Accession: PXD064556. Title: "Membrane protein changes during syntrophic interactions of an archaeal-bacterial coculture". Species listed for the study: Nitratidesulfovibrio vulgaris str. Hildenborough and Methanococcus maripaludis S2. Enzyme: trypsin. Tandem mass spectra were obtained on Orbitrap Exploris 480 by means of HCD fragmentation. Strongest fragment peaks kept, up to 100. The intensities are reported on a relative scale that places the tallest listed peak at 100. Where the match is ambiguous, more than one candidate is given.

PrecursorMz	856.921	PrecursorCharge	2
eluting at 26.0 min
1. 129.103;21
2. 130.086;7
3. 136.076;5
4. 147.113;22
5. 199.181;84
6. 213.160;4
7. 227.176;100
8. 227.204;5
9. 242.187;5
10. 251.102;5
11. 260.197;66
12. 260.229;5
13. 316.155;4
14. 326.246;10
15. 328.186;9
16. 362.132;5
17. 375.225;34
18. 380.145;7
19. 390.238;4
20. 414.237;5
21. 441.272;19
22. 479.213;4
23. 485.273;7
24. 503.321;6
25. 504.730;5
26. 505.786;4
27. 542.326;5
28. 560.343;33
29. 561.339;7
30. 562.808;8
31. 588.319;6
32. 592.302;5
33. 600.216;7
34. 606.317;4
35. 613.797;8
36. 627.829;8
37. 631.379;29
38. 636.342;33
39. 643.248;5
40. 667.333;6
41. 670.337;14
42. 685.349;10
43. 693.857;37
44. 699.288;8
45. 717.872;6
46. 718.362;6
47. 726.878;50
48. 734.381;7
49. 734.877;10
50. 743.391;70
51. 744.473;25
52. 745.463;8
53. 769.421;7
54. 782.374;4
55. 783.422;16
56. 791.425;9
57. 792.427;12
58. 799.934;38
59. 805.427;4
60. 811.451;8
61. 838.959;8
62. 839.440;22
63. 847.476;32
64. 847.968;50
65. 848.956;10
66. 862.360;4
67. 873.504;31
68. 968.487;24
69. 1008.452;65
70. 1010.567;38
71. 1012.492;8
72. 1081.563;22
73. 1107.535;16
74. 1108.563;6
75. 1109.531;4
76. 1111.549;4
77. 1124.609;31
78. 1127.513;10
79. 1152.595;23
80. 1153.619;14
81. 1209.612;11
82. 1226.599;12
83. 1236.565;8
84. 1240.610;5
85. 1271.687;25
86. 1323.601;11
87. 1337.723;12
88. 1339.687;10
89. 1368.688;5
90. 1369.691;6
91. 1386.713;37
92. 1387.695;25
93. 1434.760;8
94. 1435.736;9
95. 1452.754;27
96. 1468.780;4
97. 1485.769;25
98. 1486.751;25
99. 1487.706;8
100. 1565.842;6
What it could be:
1) IIYSEVPEDEEVYK (0.99)
Elemental formula: C78H117N15O28
Theoretical neutral mass: 1711.8192 Da
Intensity explained: 23%
Bond coverage: 7 of 13
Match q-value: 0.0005
Source protein: Heat shock protein Hsp20 (hsp20, Q6LZE5)
Position in protein: 101-114
Protein's organism: Methanococcus maripaludis
Measured neutral mass: 1711.827 Da
Residues the ladder does not order: P7-D9, E10-Y13
Peaks accounted for: y1+ = 147.11, y5+ = 667.33, y8+ = 1008.45, y8++ = 504.73, y9+ = 1107.54, y10+ = 1236.57, y11+ = 1323.60, b2+ = 227.18, b3+ = 390.24, b5+ = 606.32, y1-H2O+ = 129.10, y1-NH3+ = 130.09, a2+ = 199.18, int YSE = 380.15, int YSEV = 479.21, int PEDEE = 600.22, int PEDEEV = 699.29, Y immonium = 136.08
Likely also present: ILVDFNHELAGKDLK, charge 2, m/z 856.48; its peaks: y2+ = 260.20, b3+ = 326.25, y3+ = 375.23, b4+ = 441.27, y4+ = 503.32, y5+ = 560.34, y6+ = 631.38, b7+ = 839.44, y8+ = 873.50, b8+ = 968.49, y9+ = 1010.57, b9+ = 1081.56, y10+ = 1124.61, b12+ = 1337.72, b13+ = 1452.75, y13+ = 1485.77, b14+ = 1565.84